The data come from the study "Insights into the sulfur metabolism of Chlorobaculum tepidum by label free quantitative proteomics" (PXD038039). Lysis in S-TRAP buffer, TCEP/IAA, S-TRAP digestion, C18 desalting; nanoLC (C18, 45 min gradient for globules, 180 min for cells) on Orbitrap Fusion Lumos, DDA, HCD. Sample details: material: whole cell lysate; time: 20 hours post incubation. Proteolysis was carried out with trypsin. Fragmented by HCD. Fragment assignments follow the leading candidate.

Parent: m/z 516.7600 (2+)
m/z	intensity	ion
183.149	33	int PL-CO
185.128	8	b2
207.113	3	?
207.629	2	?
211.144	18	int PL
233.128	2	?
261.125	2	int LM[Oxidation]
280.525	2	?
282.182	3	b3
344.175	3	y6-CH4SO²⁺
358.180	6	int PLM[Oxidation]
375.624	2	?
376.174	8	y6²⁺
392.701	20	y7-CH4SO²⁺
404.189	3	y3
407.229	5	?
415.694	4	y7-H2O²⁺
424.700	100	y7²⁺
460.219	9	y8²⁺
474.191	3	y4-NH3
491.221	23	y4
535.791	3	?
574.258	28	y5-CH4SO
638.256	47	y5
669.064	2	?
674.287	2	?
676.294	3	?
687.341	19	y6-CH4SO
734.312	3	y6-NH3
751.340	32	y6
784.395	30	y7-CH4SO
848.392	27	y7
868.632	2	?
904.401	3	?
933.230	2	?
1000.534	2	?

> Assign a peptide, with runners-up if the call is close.
LAPLM[Oxidation]SNDR
Posterior probability: 0.99
Next best: none found

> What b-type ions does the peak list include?
b2 and b3.

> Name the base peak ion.
The annotation at m/z 424.700 is y7²⁺, which stands for the last 7 residues (PLMSNDR), charge 2+.